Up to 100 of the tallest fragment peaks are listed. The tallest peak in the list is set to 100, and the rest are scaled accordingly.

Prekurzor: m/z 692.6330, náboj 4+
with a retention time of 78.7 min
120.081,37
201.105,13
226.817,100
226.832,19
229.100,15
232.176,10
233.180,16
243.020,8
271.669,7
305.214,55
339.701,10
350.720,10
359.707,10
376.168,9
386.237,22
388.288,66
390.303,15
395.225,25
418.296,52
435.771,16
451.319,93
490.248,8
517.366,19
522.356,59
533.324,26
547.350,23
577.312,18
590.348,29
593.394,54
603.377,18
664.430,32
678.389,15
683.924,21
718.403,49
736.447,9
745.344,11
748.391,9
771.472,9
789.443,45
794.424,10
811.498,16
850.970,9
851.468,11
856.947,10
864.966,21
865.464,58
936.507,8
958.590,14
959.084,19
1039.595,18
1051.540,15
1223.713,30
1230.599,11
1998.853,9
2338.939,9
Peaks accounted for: 451.319 -> y1 +K[+304.2071], 522.356 -> y2 +A, 593.394 -> y3 +A, 664.430 -> y4 +A, 811.498 -> y5 +F, 1039.595 -> y7 +PM, 736.447 -> y8^2+ +K[+304.2071], 418.296 -> b1 +[+304.2071]-I, 533.324 -> b2 +N[+0.9840], 590.348 -> b3 +G, 718.403 -> b4 +Q, 789.443 -> b5 +A, 936.507 -> b6 +F, 1051.540 -> b7 +D, 864.966 -> b10^2+ +MNK[+304.2071], 390.303 -> a1, 201.105 -> PM-CO internal, 229.100 -> PM internal, 376.168 -> PMF internal, 547.350 -> NK[+304.2071] internal, 678.389 -> MNK[+304.2071] internal, 120.081 -> imm. F, 305.214 -> tag ion
Ranked matches:
1. [+304.2071]-IN[+0.9840]GQAFDMNK[+304.2071]PMFAAAK[+304.2071], 0.99
PTMs: a TMTpro tag on the N-terminus, deamidation on N2, a TMTpro tag on K10 and a TMTpro tag on K17 | Molecular formula: C106[13C]21H202N24[15N]6O33S2 | Precursor mass error: +0.4 ppm | Matched intensity: 53% | Measured neutral mass: 2766.503 Da | Stretches of unproven order: M8-N9, P11-M12

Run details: The digesting enzyme was trypsin. Instrument = Orbitrap Fusion Lumos.